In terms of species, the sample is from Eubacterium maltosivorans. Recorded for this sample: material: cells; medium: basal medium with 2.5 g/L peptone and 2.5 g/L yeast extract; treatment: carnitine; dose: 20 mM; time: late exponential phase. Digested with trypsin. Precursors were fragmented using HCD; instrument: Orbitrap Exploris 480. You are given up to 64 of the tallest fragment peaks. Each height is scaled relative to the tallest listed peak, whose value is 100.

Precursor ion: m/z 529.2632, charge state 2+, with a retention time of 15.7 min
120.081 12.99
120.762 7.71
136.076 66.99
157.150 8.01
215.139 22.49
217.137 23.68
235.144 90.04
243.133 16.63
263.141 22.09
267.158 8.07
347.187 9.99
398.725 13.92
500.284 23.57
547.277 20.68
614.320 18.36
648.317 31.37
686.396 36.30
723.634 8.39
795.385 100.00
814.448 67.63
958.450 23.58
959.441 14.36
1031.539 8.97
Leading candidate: VYFTAEEAK, 0.99
Formula: C49H72N10O16
Mass error: -0.9 ppm
Share of listed intensity explained: 58%
Source protein: Pyruvate, phosphate dikinase (CPZ25_001755, A0A4V1GLK3)
Protein positions: 406-414
Organism: Eubacterium maltosivorans
Observed mass: 1056.512 Da
Peak assignments:
* 120.081 = immonium F
* 136.076 = immonium Y
* 235.144 = a2+
* 263.141 = b2+
* 347.187 = y3+
* 547.277 = y5+
* 648.317 = y6+
* 795.385 = y7+
* 958.450 = y8+